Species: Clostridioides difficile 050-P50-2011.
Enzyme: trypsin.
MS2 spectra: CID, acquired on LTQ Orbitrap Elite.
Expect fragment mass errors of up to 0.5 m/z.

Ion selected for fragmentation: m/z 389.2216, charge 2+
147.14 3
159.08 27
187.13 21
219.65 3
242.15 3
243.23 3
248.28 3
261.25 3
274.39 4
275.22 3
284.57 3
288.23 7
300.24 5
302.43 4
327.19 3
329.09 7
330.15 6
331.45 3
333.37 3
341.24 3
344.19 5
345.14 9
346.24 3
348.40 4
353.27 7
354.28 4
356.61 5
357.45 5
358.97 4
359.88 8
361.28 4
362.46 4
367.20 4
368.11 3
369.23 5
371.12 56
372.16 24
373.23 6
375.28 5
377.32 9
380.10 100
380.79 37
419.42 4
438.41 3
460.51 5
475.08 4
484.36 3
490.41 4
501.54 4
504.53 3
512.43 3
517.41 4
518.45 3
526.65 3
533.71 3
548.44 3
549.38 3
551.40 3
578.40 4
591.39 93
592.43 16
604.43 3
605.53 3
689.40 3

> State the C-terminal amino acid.
Lysine (K).

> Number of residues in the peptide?
7 residues.

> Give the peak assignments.
147.14  y1 +K
248.28  y2 +T
377.32  y3 +E
490.41  y4 +L
591.39  y5 +T
187.13  b2 +SV
288.23  b3 +T
159.08  a2
380.10  p-H2O²⁺
592.43  y5+i

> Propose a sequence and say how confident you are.
SVTLETK (prob. 90%)

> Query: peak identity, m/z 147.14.
At m/z 147.14: y1, corresponding to the last residue (K), charge 1+.

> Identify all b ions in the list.
b2 and b3.